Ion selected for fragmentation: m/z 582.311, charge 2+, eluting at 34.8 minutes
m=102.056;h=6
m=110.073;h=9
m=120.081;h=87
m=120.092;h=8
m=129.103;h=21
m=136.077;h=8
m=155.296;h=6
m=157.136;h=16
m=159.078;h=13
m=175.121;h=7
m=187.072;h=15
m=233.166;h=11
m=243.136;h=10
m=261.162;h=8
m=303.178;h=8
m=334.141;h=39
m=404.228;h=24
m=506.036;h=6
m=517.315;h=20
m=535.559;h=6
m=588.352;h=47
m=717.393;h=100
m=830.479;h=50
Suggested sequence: DAFLEAITGAR
Estimated probability: 99%
Modifications: none
Molecular formula: C51H82N14O17
Backbone bonds with an ion: 8 of 10
Assigned peaks: Imm-E (102.06), Imm-F (120.08), a2+ (159.08), y1+ (175.12), b2+ (187.07), internal FL-CO (233.17), internal LE (243.14), internal FL (261.16), y3+ (303.18), b3+ (334.14), y4+ (404.23), y5+ (517.32), y6+ (588.35), y7+ (717.39), y8+ (830.48)

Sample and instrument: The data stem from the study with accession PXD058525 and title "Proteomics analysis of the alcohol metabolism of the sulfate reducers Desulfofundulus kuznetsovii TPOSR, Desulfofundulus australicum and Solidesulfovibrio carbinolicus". Conditions of this sample: material: cells; genotype: wild type; treatment: electron donor: ethanol; dose: 20 mM; medium: sulfate basal medium with cobalt and vitamin B12; time: mid-exponential phase. Peptides were produced with trypsin as the protease. Which instrument and fragmentation? Orbitrap Exploris 480 and HCD.